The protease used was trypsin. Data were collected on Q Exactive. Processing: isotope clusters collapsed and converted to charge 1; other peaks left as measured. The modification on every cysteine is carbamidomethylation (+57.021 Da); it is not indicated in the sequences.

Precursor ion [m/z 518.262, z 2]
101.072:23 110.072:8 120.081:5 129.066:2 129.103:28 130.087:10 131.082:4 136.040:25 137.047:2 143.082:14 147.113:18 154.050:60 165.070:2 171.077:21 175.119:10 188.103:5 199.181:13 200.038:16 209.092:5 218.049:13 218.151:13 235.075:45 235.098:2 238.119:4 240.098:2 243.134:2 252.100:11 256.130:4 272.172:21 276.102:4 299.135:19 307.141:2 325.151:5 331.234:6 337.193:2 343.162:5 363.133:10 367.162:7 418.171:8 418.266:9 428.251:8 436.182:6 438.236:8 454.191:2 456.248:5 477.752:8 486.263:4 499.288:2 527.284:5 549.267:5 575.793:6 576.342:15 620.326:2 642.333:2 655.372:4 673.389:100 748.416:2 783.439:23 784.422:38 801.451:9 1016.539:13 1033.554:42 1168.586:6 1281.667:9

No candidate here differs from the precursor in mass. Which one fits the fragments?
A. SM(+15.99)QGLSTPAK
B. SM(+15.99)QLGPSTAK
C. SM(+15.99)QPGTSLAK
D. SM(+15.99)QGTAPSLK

The answer is SM(+15.99)QPGTSLAK, option C.

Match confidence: confident
Identified fragments: 147.113: y1, 218.151: y2, 331.234: y3, 418.266: y4, 576.342: y6, 673.389: y7, 801.451: y8, 235.075: b2, 363.133: b3, 129.103: y1-H2O, 130.087: y1-NH3, 655.372: y7-H2O, 783.439: y8-H2O, 784.422: y8-NH3, 171.077: b2-CH4SO, 299.135: b3-CH4SO, 486.263: p-CH4SO++, 238.119: internal-PGT-H2O, 256.130: internal-PGT, 343.162: internal-PGTS, 456.248: internal-PGTSL, 527.284: internal-PGTSLA, 101.072: Imm-Q